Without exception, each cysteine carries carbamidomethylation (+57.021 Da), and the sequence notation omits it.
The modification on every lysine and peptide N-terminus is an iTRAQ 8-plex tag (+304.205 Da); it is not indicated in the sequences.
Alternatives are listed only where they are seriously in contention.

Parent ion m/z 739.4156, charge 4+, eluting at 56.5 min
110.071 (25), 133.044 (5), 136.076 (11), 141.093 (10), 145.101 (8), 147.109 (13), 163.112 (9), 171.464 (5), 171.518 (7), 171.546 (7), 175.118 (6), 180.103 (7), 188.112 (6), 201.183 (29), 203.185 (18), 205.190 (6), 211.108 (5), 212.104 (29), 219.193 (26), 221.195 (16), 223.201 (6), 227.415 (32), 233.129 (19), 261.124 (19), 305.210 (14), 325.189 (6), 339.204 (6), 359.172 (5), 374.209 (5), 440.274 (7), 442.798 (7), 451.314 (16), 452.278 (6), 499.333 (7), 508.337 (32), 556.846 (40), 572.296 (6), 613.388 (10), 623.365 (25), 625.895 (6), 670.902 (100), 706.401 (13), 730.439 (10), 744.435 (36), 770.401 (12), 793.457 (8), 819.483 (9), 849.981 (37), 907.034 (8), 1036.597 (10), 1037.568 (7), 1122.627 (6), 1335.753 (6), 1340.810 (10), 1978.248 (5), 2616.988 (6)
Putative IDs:
- FKLDLDFPNLPYLM[Oxidation]DGK 99%
Modifications: oxidation on M14; Theoretical neutral mass: 2953.6391 Da; Matched intensity: 58%; Bonds covered: 13 of 16; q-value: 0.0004; Measured neutral mass: 2953.633 Da; Order not shown by the fragments: P8-N9, P11-L13
Ion assignments: imm Y at 136.08 | internal PN at 212.10 | internal PY-CO at 233.13 | internal PY at 261.12 | whole tag at 305.21 | internal FPN at 359.17 | b2++ at 442.80 | y1 at 451.31 | b1 at 452.28 | b3++ at 499.33 | y2 at 508.34 | b4++ at 556.85 | y7++ at 572.30 | b5++ at 613.39 | y3 at 623.37 | b6++ at 670.90 | y4-CH4SO at 706.40 | b7++ at 744.44 | y4 at 770.40 | y5-CH4SO at 819.48 | b9++ at 849.98 | b6 at 1340.81

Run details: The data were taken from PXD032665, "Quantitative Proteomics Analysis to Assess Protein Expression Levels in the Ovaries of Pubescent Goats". Source organism: Capra hircus. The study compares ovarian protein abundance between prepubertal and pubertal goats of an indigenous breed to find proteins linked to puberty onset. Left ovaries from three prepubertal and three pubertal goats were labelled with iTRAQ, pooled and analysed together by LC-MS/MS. The sample: strain: Anhui white goat; material: ovary; itraq mix: prepubertal and pubertal ovaries. For digestion, trypsin was used. Spectra were acquired on Q Exactive HF.